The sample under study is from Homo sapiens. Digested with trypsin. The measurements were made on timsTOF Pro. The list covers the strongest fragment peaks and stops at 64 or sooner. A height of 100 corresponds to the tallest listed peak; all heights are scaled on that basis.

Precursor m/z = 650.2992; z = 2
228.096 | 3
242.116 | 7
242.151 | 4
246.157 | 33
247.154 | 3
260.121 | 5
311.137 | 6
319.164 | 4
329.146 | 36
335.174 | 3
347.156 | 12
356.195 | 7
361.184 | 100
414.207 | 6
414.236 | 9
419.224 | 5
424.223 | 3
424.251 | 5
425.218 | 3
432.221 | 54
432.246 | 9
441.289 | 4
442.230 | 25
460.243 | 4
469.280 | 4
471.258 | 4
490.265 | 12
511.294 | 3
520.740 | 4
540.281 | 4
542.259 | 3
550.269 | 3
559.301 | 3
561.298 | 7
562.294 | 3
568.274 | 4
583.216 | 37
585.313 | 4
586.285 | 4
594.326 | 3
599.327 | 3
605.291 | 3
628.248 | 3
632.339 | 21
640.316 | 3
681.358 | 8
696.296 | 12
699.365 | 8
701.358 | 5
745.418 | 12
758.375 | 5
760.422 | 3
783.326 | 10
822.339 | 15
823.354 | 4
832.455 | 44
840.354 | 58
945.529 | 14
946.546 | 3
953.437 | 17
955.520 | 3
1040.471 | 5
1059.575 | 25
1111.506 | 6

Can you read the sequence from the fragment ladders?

For precursor m/z 650.2992 and charge 2+: neutral mass 1298.584 Da.

y ions: C-terminus first, starting mass water plus a proton (19.018):
y2 246.157: +227.139 = perhaps A + R, or L/I + N, or Q + V (order unknown)
y3 361.184: +115.027 = D
y4 432.221: +71.037 = A
y5 583.216: +150.995 = C(+47.98)
y6 696.296: +113.080 = L/I
y7 783.326: +87.030 = S
y8 840.354: +57.028 = G
y9 953.437: +113.083 = L/I
y10 1040.471: +87.034 = S
y11 1111.506: +71.035 = A
What remains between the final y ion and the whole peptide (MH+)? 188.09 = perhaps S + T (order unknown)

b ladder, starting at 1.007 for a proton, read from the N-terminus:
b? 260.121: +259.114 = perhaps M + Q (order unknown)
b? 347.156: +87.035 = S
b? 460.243: +113.087 = L/I

These singly charged ions give only part of the sequence: {188.09}ASLGSLC[+47.9847]AD{227.139}. Mass does not tell L from I, so L stands for either.

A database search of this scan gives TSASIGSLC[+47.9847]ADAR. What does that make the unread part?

TS weighs 188.080, for the gap of 188.09.
AR weighs 227.138, for the gap of 227.139.
Total: 1298.577 Da calculated, 1298.584 Da from the precursor.

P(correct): 0.90
Fragment ions: y2 (246.157), y3 (361.184), y4 (432.221), y5 (583.216), y6 (696.296), y7 (783.326), y8 (840.354), y9 (953.437), y10 (1040.471), y10 2+ (520.740), y11 (1111.506), b3 (260.121), b4 (347.156), b5 (460.243), y4-H2O (414.207), y8-H2O (822.339), b3-H2O (242.116), b4-H2O (329.146), b5-H2O (442.230), b7-H2O (586.285), b8-H2O (699.365), a4 (319.164), a5 (432.246)